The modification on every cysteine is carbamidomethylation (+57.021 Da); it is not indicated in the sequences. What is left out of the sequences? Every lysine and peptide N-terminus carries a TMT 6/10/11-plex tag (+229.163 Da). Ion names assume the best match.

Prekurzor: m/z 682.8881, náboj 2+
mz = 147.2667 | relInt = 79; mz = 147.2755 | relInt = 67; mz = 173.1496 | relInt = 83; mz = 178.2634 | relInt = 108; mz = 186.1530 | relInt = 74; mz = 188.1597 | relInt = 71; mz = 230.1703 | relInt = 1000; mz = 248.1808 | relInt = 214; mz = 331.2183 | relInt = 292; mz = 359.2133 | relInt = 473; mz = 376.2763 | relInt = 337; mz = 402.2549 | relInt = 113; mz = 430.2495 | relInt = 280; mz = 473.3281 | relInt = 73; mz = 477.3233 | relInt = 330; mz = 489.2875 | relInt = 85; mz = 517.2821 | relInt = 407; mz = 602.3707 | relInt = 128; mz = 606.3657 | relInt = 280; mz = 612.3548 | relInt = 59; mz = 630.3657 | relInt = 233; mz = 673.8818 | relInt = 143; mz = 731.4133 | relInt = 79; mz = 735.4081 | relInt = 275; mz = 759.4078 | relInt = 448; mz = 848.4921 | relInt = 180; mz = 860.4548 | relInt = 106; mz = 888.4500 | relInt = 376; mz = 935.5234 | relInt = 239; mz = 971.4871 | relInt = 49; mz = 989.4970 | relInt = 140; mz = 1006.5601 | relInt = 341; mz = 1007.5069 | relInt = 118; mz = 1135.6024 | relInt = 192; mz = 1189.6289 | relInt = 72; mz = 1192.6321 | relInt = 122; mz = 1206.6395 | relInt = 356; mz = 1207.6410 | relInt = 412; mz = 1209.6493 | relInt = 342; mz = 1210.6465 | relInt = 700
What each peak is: 376.2763 y1 | 477.3233 y2 | 606.3657 y3 | 735.4081 y4 | 848.4921 y5 | 935.5234 y6 | 1006.5601 y7 | 359.2133 b1 | 430.2495 b2 | 517.2821 b3 | 630.3657 b4 | 759.4078 b5 | 888.4500 b6 | 989.4970 b7 | 612.3548 b4-H2O | 971.4871 b7-H2O | 331.2183 a1 | 402.2549 a2 | 489.2875 a3 | 602.3707 a4 | 731.4133 a5 | 860.4548 a6 | 673.8818 p-H2O++ | 230.1703 cleaved tag
Match: EASLEETK, 99%
PTMs: only the fixed ones
Molecular formula: C53[13C]8H103N11[15N]2O21
Monoisotopic mass: 1363.7601 Da
Share of listed intensity explained: 67%
Bonds covered: 7 of 7
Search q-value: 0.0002
Measured neutral mass: 1363.762 Da

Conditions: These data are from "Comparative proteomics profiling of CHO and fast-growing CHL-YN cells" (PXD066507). The sample comes from Cricetulus griseus. Digestion: trypsin. The measurements used Orbitrap Fusion Lumos as the mass spectrometer and HCD for fragmentation.